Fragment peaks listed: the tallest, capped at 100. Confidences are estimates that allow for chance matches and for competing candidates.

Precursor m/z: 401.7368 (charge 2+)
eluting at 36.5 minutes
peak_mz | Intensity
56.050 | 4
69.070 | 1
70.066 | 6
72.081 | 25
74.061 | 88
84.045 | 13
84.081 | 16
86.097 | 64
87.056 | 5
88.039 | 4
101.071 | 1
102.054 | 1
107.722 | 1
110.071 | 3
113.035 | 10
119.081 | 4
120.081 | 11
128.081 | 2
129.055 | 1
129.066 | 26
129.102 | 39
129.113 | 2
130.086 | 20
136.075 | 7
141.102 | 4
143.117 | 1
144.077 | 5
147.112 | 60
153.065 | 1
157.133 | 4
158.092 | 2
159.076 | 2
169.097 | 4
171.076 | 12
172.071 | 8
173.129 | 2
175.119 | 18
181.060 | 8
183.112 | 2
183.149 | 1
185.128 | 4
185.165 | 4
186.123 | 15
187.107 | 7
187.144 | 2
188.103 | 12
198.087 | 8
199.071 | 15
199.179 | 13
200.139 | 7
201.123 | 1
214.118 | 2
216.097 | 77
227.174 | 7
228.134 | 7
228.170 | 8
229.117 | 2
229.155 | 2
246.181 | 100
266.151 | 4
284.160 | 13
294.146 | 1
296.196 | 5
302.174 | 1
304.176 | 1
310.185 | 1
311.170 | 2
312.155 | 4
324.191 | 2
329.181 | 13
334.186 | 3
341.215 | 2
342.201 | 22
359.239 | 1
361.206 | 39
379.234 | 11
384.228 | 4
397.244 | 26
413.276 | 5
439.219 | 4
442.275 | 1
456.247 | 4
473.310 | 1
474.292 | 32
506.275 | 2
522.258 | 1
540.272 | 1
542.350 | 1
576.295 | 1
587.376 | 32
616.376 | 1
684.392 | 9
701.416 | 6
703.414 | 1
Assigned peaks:
* 147.112 = y1
* 246.181 = y2
* 361.206 = y3
* 474.292 = y4
* 587.376 = y5
* 701.416 = y6
* 216.097 = b2
* 329.181 = b3
* 129.102 = y1-H2O
* 130.086 = y1-NH3
* 228.170 = y2-H2O
* 229.155 = y2-NH3
* 684.392 = y6-NH3
* 198.087 = b2-H2O
* 199.071 = b2-NH3
* 311.170 = b3-H2O
* 312.155 = b3-NH3
* 540.272 = b5-NH3
* 74.061 = a1
* 188.103 = a2
* 199.179 = LI-CO internal
* 200.139 = NL-CO internal
* 201.123 = ID-CO internal
* 227.174 = LI internal
* 228.134 = NL internal
* 229.117 = ID internal
* 341.215 = NLI internal
* 342.201 = LID internal
* 456.247 = NLID internal
* 72.081 = immonium V
* 84.081 = immonium K-NH3
* 86.097 = immonium L/I
* 87.056 = immonium N
* 88.039 = immonium D
ID: TNLIDVK
P(correct): 99%
Chemical formula: C35H63N9O12; Matched intensity: 72%; Bonds covered: 6 of 6

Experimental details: The sample was sourced from Nasonia vitripennis. Protease: trypsin. Instrument used: Q Exactive HF.